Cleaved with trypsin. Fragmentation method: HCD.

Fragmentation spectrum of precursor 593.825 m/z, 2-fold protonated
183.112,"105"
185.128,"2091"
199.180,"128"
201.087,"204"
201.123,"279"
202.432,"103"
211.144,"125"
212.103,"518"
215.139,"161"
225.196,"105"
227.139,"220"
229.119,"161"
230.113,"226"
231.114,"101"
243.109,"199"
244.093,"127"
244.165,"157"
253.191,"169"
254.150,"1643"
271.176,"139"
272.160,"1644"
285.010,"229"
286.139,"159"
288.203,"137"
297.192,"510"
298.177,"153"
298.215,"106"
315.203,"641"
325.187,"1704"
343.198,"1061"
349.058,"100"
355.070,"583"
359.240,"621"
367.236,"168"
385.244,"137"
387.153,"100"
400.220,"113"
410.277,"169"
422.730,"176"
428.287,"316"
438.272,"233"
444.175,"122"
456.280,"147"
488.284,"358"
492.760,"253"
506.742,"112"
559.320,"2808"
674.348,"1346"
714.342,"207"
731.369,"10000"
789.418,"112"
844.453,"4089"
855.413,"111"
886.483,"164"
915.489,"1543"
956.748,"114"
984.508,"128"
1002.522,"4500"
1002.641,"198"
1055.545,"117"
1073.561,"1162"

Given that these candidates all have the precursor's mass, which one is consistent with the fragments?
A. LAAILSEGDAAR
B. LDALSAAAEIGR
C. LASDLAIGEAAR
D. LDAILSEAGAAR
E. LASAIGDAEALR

E
Matched b and y ions per candidate: 3 for A, 2 for B, 5 for C, 2 for D and 15 for E.

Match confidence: firm, 99%
Peaks accounted for: 731.369 [y7+]; 1002.522 [y10+]; 844.453 [y8+]; 559.320 [y5+]; 185.128 [b2+]; 325.187 [b4-H2O+]; 272.160 [b3+]; 254.150 [b3-H2O+]; 915.489 [y9+]; 674.348 [y6+]; 1073.561 [y11+]; 343.198 [b4+]; 315.203 [a4+]; 359.240 [y3+]; 212.103 [int. ASA-H2O]; 488.284 [y4+]; 428.287 [a5+]; 492.760 [y10-H2O++]; 438.272 [b5-H2O+]; 230.113 [int. ASA]; 714.342 [y7-NH3+]; 201.087 [int. AE]; 422.730 [y8++]; 286.139 [int. IGD]; 244.165 [a3+]; 456.280 [b5+]; 271.176 [y2-NH3+]; 288.203 [y2+]; 984.508 [y10-H2O+]; 244.093 [int. GDA]; 1055.545 [y11-H2O+]; 387.153 [int. DAEA]